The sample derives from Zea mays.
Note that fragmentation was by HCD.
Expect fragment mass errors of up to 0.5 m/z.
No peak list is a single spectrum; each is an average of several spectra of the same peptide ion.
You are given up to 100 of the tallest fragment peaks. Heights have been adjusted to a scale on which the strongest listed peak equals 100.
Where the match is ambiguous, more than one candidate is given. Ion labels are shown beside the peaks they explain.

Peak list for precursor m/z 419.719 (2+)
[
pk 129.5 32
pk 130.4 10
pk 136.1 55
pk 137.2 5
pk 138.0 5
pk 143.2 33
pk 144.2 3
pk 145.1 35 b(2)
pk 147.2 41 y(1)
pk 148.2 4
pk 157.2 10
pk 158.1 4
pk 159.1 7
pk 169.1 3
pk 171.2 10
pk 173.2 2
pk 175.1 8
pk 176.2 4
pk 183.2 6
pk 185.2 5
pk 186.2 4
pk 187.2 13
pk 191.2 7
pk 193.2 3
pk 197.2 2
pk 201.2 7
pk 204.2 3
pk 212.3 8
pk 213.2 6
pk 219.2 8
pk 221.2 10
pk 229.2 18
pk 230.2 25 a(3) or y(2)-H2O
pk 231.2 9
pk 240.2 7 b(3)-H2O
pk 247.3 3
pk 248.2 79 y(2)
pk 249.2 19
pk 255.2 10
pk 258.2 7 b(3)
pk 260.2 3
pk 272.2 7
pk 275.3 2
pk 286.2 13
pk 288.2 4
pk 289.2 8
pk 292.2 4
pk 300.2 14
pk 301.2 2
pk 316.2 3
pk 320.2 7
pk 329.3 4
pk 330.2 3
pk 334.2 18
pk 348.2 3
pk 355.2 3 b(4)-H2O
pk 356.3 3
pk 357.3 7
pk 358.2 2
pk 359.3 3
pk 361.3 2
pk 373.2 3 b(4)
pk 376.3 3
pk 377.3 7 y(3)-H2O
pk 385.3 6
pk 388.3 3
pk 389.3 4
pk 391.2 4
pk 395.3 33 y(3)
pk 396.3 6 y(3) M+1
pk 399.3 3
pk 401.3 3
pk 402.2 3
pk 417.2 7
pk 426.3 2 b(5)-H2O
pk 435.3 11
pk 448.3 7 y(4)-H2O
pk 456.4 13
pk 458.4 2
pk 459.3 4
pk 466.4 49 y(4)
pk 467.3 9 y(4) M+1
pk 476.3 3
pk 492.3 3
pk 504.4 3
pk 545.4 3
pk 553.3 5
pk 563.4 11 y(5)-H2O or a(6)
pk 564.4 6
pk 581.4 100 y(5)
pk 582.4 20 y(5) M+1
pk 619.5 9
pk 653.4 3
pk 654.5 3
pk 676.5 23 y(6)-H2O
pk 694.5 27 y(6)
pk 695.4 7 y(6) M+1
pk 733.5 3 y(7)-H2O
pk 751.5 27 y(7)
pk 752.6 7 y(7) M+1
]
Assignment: SGLDAFTK - very high
PTMs: none
Chemical formula: C37H59N9O13
Monoisotopic mass: 837.4232 Da
Bonds covered: 7 of 7
Order not shown by the fragments: none